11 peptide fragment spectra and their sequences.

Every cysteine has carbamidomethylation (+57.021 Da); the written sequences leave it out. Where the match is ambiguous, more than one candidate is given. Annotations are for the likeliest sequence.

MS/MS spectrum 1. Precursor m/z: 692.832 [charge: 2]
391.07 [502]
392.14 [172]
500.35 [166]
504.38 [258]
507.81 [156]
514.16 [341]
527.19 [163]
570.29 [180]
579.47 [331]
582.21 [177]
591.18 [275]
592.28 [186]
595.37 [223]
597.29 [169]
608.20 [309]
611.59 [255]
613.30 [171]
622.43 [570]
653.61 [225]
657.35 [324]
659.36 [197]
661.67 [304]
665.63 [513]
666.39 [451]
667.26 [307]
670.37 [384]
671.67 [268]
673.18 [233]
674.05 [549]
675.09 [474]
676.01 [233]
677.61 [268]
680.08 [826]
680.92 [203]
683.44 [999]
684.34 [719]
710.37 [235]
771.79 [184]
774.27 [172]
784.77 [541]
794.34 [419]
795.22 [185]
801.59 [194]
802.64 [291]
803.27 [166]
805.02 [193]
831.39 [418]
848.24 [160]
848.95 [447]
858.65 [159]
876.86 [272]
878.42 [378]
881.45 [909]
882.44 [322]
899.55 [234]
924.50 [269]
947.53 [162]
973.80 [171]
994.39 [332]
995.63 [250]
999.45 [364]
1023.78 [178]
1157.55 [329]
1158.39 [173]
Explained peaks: y4 at 582.21, y6 at 794.34, y7 at 881.45, y8 at 994.39, y9 at 1157.55, y9^2 at 579.47, b3 at 391.07, b4 at 504.38, b5 at 591.18, b7 at 803.27, b6-H2O at 670.37, b3 iso1 at 392.14, y6 iso1 at 795.22, y7 iso1 at 882.44, y9 iso1 at 1158.39
Candidates:
1) NLYLSPDPYM(ox)R [0.95]
Explained intensity: 24%

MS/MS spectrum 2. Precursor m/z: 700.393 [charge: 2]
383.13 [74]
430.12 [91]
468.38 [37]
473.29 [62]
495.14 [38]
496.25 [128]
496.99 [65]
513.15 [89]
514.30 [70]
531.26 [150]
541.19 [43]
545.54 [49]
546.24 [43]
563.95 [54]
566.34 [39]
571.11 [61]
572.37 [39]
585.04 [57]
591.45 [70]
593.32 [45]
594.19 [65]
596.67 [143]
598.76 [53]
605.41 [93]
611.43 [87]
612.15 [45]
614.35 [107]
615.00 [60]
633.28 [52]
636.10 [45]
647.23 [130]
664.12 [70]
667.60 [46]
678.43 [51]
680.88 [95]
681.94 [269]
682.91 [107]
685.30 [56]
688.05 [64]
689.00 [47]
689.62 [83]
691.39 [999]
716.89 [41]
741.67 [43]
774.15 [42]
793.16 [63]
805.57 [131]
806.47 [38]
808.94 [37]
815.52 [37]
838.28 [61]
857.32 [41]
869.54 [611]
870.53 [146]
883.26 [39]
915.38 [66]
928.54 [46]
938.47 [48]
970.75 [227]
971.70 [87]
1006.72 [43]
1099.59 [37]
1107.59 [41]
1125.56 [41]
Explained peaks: y6 at 572.37, y9 at 869.54, y10 at 970.75, y12^2 at 614.35, b4 at 430.12, b5 at 531.26, b11 at 1125.56, y12-H2O^2 at 605.41, b5-H2O at 513.15, b6-NH3 at 611.43, b11-H2O at 1107.59, precursor-H2O^2 at 691.39, y9 iso1 at 870.53, y10 iso1 at 971.70
Candidates:
1) TAEQTPLSALLAGK [0.90]
Explained intensity: 47%

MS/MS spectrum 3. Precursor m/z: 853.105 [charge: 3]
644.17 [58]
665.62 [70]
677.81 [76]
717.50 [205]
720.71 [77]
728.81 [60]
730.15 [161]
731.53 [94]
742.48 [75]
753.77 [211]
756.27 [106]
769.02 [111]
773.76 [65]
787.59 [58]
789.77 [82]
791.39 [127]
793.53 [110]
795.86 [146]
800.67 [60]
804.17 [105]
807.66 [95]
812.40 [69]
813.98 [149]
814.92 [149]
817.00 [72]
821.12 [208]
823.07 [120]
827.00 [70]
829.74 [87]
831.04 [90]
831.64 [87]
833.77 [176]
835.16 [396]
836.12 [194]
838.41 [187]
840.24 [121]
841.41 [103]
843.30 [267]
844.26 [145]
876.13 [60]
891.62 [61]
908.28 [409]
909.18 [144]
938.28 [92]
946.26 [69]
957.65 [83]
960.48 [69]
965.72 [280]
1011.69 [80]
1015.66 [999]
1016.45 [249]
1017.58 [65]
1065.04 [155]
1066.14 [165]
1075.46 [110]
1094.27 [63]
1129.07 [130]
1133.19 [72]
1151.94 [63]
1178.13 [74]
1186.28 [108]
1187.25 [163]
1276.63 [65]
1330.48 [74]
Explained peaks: y10 at 1075.46, y17^2 at 908.28, y19^2 at 1015.66, y20^2 at 1065.04, y21^2 at 1129.07, b7 at 742.48, b8 at 843.30, b16^2 at 835.16, b17^2 at 891.62, b8 iso1 at 844.26
Candidates:
1) NADQVTLTSPILNDGELDSLKADK [0.90]
Explained intensity: 31%
Protein match: glutamate synthase (ferredoxin) (KP509_38G027700, A0A8T2Q2J3)

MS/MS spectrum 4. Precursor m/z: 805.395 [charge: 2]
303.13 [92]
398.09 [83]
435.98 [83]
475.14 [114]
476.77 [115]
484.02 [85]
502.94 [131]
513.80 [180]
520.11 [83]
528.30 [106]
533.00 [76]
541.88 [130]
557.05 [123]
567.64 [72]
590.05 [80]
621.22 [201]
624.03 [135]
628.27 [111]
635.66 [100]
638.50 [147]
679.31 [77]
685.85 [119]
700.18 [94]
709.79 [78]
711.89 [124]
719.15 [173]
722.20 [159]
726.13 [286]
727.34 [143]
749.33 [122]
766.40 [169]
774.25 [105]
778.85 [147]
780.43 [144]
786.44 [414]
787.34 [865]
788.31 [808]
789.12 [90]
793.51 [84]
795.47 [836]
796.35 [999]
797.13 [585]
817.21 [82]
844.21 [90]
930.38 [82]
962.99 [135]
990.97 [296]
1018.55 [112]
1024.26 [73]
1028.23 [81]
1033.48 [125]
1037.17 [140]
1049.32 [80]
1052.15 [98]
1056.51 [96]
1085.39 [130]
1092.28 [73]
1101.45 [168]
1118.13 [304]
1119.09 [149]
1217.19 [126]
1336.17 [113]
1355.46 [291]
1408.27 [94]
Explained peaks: y7 at 817.21, y10 at 1118.13, b6 at 621.22, b8 at 793.51, y10-NH3 at 1101.45, precursor-H2O^2 at 796.35, y10 iso1 at 1119.09
Candidates:
1) GTPHVEGDTLAQEQK [0.90]
Explained intensity: 17%
Protein match: Uncharacterized protein (KP509_07G019100, A0A8T2UCG8)

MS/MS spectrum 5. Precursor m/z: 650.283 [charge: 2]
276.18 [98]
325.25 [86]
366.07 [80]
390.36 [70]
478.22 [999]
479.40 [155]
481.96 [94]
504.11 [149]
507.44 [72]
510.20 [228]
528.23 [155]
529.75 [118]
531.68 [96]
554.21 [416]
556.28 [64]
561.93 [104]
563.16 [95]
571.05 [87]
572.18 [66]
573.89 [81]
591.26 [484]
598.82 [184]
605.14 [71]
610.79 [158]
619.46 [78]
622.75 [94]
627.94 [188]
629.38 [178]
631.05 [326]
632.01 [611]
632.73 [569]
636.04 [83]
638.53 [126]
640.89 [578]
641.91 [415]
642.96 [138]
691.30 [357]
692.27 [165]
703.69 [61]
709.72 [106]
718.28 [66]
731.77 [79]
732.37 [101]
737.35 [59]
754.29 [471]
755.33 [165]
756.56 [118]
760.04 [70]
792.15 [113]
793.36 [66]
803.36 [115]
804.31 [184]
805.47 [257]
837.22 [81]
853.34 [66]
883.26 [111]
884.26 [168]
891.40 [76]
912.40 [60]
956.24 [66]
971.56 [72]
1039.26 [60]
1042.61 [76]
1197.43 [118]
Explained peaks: y4 at 478.22, y5 at 591.26, y6 at 754.29, y7 at 883.26, y6-NH3 at 737.35, b5-H2O at 528.23, b6-H2O at 691.30, b7-H2O at 804.31, b8-H2O at 891.40, precursor-H2O^2 at 640.89, y4 iso1 at 479.40, b6-H2O iso1 at 692.27, y6 iso1 at 755.33
Candidates:
1) EEASEYLSEDK [0.90]
Explained intensity: 36%
Protein match: Endoplasmin homolog (KP509_32G055000, A0A8T2QTH4)

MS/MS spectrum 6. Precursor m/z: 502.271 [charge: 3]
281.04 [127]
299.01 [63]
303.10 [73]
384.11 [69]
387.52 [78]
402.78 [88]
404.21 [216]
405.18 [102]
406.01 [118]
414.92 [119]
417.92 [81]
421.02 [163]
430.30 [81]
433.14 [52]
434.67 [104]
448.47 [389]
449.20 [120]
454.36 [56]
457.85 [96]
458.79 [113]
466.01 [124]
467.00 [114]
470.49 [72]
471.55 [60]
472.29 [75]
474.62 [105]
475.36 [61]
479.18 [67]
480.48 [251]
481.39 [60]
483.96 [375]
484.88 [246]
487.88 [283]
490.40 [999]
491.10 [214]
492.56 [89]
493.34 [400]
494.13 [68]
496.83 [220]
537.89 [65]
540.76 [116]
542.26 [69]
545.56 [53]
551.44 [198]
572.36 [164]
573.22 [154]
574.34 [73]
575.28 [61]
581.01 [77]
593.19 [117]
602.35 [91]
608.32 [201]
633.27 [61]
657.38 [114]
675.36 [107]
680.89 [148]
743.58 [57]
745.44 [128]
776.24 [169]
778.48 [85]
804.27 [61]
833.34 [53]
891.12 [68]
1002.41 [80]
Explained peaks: y2 at 303.10, y3 at 404.21, y6 at 675.36, y11^2 at 581.01, y13^2 at 680.89, b7 at 602.35, b11 at 1002.41, b12^2 at 551.44, b12-H2O^2 at 542.26
Candidates:
1) GSSLTVGEVTAVTQR [0.99]
Explained intensity: 12%
Protein match: Phenylalanine ammonia-lyase (KP509_35G045000, A0A8T2QGH7)

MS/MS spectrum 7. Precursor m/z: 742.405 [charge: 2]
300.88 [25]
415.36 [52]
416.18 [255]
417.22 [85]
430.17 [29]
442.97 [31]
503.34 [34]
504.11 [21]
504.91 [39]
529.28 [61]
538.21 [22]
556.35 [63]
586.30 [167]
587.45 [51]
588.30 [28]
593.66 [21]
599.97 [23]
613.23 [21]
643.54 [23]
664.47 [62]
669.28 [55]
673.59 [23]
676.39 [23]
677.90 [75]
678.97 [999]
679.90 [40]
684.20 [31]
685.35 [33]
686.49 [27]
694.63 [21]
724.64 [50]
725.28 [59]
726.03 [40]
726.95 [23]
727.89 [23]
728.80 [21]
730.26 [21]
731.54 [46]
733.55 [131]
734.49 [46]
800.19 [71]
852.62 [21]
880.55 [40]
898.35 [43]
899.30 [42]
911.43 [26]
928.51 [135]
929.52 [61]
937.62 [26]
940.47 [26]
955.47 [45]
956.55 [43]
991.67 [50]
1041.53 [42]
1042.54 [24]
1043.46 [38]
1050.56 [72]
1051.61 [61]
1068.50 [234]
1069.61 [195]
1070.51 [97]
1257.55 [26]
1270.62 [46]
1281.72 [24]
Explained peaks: y4 at 416.18, y5 at 529.28, y6 at 586.30, y7 at 685.35, y9 at 928.51, y10 at 1041.53, b5 at 556.35, b9 at 955.47, b10 at 1068.50, y9-NH3 at 911.43, b5-H2O at 538.21, b8-H2O at 880.55, b10-H2O at 1050.56, precursor-H2O^2 at 733.55, y4 iso1 at 417.22, y6 iso1 at 587.45, y9 iso1 at 929.52, y10 iso1 at 1042.54, b10 iso1 at 1069.61
Candidates:
1) TLDLIQDVGLPDGK [0.99]
Explained intensity: 40%
Protein match: 5-methyltetrahydropteroyltriglutamate--homocysteine S-methyltransferase (KP509_12G086700, A0A8T2TNS2)

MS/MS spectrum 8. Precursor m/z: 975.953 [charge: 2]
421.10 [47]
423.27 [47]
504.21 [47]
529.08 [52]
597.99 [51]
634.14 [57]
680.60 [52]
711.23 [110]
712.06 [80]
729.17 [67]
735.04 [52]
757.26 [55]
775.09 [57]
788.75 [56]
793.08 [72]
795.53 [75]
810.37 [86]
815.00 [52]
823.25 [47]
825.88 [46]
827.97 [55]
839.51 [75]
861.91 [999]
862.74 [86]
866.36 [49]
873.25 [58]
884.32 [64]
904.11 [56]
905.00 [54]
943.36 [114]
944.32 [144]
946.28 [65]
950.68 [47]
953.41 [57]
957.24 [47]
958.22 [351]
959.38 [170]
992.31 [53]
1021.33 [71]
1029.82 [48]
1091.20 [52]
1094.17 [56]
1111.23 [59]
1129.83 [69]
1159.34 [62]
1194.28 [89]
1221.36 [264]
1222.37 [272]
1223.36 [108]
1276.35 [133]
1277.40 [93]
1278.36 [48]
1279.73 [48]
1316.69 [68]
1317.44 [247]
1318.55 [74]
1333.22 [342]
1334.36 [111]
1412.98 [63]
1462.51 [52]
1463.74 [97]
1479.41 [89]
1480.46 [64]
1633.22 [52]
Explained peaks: y11 at 1276.35, y12 at 1333.22, y15^2 at 861.91, y12-NH3 at 1316.69, y11 iso1 at 1277.40, y12 iso1 at 1334.36
Candidates:
1) DLPYEGPQFEDLDDAVK [0.90]
Explained intensity: 27%
Protein match: Mitochondrial glycoprotein (KP509_06G023100, A0A8T2UL23)

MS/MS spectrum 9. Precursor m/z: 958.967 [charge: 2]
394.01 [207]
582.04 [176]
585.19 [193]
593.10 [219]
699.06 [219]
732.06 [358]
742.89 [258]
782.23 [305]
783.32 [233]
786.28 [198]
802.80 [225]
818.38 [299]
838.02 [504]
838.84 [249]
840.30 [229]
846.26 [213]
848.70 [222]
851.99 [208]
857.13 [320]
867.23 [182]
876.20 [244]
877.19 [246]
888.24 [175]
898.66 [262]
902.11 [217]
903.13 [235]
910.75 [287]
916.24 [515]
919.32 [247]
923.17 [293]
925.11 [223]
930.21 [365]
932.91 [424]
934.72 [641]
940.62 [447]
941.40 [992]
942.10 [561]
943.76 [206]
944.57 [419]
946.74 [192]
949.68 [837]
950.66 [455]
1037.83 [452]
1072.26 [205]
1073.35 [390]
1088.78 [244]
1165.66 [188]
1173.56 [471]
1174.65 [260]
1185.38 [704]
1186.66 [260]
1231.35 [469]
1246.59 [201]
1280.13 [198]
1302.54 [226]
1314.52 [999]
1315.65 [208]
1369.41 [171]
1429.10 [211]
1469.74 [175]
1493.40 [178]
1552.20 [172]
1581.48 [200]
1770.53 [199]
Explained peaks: y10 at 1072.26, y11 at 1185.38, y11^2 at 593.10, y12 at 1314.52, b6 at 732.06, b12 at 1369.41, b16 at 1770.53, b5-H2O at 585.19, precursor-H2O^2 at 949.68, y12 iso1 at 1315.65
Candidates:
1) DCTLLEINPLAETADNK [0.90]
Explained intensity: 20%
Protein match: Succinate--CoA ligase [ADP-forming] subunit beta, mitochondrial (KP509_13G077600, A0A8T2TJ41)

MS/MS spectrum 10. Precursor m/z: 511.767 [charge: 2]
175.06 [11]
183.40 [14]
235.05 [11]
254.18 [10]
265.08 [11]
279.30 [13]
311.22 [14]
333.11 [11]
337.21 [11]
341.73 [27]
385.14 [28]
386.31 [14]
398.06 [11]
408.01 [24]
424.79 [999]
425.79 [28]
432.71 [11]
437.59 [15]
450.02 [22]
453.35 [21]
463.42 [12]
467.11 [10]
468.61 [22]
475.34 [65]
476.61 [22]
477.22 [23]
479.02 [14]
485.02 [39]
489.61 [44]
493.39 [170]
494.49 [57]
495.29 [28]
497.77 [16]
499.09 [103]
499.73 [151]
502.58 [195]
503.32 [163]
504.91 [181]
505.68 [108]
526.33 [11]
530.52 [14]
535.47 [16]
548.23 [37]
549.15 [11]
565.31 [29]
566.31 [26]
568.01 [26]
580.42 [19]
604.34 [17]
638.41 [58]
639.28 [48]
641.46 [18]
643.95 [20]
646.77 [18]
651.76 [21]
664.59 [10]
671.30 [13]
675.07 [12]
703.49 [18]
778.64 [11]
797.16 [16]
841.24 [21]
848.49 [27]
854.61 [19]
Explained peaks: y4 at 475.34, y5 at 638.41, y7^2 at 424.79, b4 at 385.14, b5 at 548.23, precursor-H2O^2 at 502.58, b5 iso1 at 549.15
Candidates:
1) SSPIYTQAR [0.95]
Explained intensity: 43%
Protein match: Glucose-1-phosphate adenylyltransferase (KP509_04G056800, A0A8T2UX83)

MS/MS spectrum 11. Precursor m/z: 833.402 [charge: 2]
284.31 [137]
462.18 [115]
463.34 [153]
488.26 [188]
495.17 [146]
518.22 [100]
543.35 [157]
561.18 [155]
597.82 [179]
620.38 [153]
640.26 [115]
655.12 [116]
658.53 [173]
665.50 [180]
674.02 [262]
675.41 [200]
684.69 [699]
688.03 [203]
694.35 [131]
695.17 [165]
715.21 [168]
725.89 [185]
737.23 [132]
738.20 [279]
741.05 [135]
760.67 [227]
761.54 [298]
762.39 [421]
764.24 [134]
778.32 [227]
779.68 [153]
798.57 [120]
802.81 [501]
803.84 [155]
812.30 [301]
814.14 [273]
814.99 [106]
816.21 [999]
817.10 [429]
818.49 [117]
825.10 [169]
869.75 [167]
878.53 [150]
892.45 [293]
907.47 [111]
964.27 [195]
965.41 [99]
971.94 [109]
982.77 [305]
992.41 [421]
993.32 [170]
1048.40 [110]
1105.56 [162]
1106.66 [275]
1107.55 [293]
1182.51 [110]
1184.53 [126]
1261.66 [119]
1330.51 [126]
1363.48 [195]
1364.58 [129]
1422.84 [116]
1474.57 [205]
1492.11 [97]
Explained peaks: y4 at 488.26, y7 at 878.53, y8 at 992.41, y9 at 1105.56, b4 at 462.18, b5 at 561.18, b12 at 1363.48, b13-NH3 at 1474.57, y8 iso1 at 993.32, b12 iso1 at 1364.58
Candidates:
1) DFQAVLNDFQNAQR [0.90]
Explained intensity: 14%
Protein match: t-SNARE coiled-coil homology domain-containing protein (KP509_31G009300, A0A8T2QVZ8)

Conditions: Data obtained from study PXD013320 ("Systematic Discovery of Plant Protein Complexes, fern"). Species: Ceratopteris richardii. Native protein complexes of fern (Ceratopteris richardii) frond extract were separated by size exclusion chromatography to profile co-fractionating proteins. Runs are consecutive fractions of a single separation, with no treatment comparison. Enzymatic digestion was performed using trypsin. Which instrument? Orbitrap Fusion. Fragment tolerance: 0.5 m/z.